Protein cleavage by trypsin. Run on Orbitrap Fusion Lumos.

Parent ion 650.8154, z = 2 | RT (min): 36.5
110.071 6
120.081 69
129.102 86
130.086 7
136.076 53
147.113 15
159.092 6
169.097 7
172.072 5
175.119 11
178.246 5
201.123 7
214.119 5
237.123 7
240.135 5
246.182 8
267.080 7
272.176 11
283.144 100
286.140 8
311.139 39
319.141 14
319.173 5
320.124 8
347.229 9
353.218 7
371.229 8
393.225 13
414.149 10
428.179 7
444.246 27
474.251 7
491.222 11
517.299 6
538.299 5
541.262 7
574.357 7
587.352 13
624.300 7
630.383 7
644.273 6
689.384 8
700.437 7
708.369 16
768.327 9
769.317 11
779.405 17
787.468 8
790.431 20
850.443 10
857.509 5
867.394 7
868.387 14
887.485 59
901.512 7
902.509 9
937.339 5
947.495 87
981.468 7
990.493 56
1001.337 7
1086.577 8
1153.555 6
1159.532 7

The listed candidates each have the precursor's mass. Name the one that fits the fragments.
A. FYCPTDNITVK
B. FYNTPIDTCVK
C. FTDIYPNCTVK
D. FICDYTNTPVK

Which one? A, FYCPTDNITVK.

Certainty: secure
Ion assignments:
imm(F): 120.081
y1-H2O: 129.102
y1-NH3: 130.086
imm(Y): 136.076
y1: 147.113
int TV: 201.123
y2: 246.182
int YC: 267.080
a2: 283.144
b2: 311.139
y3: 347.229
b3: 414.149
int PTDN: 428.179
y8^2: 444.246
int PTDNI: 541.262
y5: 574.357
y6: 689.384
y7: 790.431
y8: 887.485
y9: 990.493
y10: 1153.555